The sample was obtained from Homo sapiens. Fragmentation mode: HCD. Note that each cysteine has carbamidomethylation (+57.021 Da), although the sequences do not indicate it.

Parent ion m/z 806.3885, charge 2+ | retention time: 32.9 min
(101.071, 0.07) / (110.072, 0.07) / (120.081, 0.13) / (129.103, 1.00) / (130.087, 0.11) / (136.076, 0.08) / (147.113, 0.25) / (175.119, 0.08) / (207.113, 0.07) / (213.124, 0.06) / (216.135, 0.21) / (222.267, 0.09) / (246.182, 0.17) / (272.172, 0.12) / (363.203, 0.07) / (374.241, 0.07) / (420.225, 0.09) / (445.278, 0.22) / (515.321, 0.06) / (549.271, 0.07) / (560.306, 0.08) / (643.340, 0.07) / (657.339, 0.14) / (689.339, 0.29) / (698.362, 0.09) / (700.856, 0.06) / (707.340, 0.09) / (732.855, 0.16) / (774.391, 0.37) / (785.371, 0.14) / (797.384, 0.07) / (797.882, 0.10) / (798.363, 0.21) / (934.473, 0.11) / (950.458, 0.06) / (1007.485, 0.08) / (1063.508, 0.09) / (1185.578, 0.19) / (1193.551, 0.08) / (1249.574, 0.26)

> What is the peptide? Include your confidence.
FSKGEENLM(ox)DAQVK - very strong

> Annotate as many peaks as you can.
y1-H2O (129.103); precursor-CH4SO^2 (774.391); y12^2 (689.339); y11 (1249.574); y1 (147.113); y4 (445.278); int. SK (216.135); y11-CH4SO (1185.578); y2 (246.182); y13^2 (732.855); y12-CH4SO^2 (657.339); immonium F (120.081); y1-NH3 (130.087); y8 (934.473); precursor-NH3^2 (797.882); y9 (1063.508); y6 (707.340); b4 (420.225); y5 (560.306); b5 (549.271); immonium Q (101.071); b3 (363.203); a2 (207.113); y3 (374.241); precursor-H2O^2 (797.384); y6-CH4SO (643.340); y13-CH4SO^2 (700.856)

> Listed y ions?
y1, y2, y3, y4, y5, y6, y8, y9, y11, y12 and y13.